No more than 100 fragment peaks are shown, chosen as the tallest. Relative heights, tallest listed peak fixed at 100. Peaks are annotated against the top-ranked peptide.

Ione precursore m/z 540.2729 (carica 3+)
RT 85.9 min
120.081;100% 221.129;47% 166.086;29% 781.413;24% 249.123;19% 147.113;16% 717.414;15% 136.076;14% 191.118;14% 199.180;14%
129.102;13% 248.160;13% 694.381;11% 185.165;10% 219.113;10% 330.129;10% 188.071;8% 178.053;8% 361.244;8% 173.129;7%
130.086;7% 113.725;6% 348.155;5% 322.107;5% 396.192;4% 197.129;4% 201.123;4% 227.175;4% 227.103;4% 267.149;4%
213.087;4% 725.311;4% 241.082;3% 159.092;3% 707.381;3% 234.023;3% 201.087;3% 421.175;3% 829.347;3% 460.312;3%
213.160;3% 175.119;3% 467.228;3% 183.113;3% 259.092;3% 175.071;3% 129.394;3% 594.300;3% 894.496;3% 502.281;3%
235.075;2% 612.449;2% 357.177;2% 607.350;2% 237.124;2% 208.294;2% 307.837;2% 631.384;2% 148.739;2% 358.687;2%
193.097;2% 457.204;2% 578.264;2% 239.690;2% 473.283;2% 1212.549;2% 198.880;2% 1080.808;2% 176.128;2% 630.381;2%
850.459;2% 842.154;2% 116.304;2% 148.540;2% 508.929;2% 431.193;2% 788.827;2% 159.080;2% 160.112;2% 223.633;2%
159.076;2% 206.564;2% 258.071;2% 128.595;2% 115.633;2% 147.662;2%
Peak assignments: 147.11 y1 +K, 248.16 y2 +T, 361.24 y3 +L, 460.31 y4 +V, 607.35 y5 +M(ox), 694.38 y6 +S, 781.41 y7 +S, 894.50 y8 +I, 249.12 b2 +TF, 396.19 b3 +F, 467.23 b4 +A, 725.31 b6 +EE, 129.10 y1-H2O, 130.09 y1-NH3, 630.38 y6-CH4SO, 717.41 y7-CH4SO, 578.26 b5-H2O, 221.13 a2, 173.13 internal-IS-CO, 175.07 internal-SS, 183.11 internal-IS-H2O, 185.17 internal-VL-CO, 191.12 internal-FA-CO, 201.09 internal-AE, 201.12 internal-IS, 213.16 internal-VL, 219.11 internal-FA, 235.08 internal-SM(ox), 241.08 internal-EE-H2O, 259.09 internal-EE, 322.11 internal-SSM(ox), 330.13 internal-AEE, 348.16 internal-FAE, 421.18 internal-SSM(ox)V, 120.08 Imm-F
Suggested sequence: TFFAEEISSM(ox)VLTK
Match probability: 99%
Calculated monoisotopic mass: 1617.7960 Da; Error: +0.5 ppm; Intensity explained: 67%; Cleavages seen: 11 of 13; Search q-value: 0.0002; Residues the ladder does not order: T1-F2

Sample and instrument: The protein sample was treated with trypsin for digestion. Mass spectrometer: Q Exactive.